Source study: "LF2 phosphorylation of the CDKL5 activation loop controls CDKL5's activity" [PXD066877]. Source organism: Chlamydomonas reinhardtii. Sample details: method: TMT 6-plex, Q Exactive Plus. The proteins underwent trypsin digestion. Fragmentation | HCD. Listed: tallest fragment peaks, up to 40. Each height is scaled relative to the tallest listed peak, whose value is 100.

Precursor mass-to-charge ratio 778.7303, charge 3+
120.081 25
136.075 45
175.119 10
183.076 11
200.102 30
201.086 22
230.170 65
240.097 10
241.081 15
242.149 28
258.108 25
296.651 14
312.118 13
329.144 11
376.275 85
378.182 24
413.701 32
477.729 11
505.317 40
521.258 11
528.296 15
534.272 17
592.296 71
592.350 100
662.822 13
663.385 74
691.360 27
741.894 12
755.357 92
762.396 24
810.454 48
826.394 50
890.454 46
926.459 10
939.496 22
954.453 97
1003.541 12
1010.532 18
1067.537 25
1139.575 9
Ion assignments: 376.275 y1, 505.317 y2, 592.350 y3, 663.385 y4, 810.454 y5, 939.496 y6, 1010.532 y7, 1139.575 y8, 521.258 b3, 592.296 b4, 755.357 b5, 826.394 b6, 954.453 b7, 1067.537 b8, 528.296 b4-CH4SO, 691.360 b5-CH4SO, 762.396 b6-CH4SO, 890.454 b7-CH4SO, 1003.541 b8-CH4SO, 926.459 a7, 183.076 int. EA-H2O, 200.102 int. AQ, 201.086 int. EA, 240.097 int. QE-H2O, 242.149 int. QL, 258.108 int. QE, 329.144 int. QEA, 120.081 imm. F, 136.075 imm. Y, 230.170 tag ion
Best hit: [+229.1629]-GM[+15.9949]SAYAQLQEAEFASEK[+229.1629]
Confidence: high, 99%
Modifications: a TMT 6/10/11-plex tag on the N-terminus, oxidation on M2 and a TMT 6/10/11-plex tag on K17
Calculated mass: 2333.1615 Da
Precursor mass error: +3.2 ppm
Intensity explained: 88%
Backbone bonds with an ion: 14 of 16
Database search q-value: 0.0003
Observed mass: 2333.169 Da
Stretches of unproven order: G1-S3